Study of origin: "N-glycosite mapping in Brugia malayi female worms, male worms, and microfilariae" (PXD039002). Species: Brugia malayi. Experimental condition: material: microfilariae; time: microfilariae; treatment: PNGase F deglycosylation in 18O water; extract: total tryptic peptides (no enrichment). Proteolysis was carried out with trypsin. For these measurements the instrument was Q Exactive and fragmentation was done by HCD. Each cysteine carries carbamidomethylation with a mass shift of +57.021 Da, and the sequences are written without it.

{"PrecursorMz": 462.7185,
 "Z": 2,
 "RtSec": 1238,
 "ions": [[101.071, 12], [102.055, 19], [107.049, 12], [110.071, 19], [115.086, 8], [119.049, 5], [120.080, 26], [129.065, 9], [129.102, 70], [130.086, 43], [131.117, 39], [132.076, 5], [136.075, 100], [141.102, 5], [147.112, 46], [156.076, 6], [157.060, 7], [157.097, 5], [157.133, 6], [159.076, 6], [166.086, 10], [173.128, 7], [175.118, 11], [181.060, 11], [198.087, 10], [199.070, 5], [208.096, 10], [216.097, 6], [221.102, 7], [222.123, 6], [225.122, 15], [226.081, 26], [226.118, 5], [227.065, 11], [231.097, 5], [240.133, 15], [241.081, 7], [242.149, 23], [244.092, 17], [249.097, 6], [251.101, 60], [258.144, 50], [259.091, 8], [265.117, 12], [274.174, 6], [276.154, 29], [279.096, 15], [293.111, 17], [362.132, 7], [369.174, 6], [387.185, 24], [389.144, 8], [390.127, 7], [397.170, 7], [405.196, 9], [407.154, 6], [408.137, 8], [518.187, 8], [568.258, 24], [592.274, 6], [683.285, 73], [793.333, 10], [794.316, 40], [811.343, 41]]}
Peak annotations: {"y1": 147.112, "y2": 276.154, "y3": 405.196, "y4": 568.258, "y5": 683.285, "y6": 811.343, "b2": 242.149, "y1-H2O": 129.102, "y1-NH3": 130.086, "y2-H2O": 258.144, "y3-H2O": 387.185, "y6-H2O": 793.333, "y6-NH3": 794.316, "y6-H2O^2": 397.170, "b2-NH3": 225.122, "QD-CO internal": 216.097, "EE-CO internal": 231.097, "EE-H2O internal": 241.081, "QD internal": 244.092, "DY-CO internal": 251.101, "EE internal": 259.091, "YE-CO internal": 265.117, "DY internal": 279.096, "YE internal": 293.111, "DYE-H2O internal": 390.127, "QDY internal": 407.154, "DYE internal": 408.137, "imm. Q": 101.071, "imm. E": 102.055, "imm. Y": 136.075}
Proposed sequence: IQDYEEK
ID confidence: almost certain
Calculated monoisotopic mass: 923.4236 Da
Bond coverage: 6 of 6
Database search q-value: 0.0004
Observed mass: 923.422 Da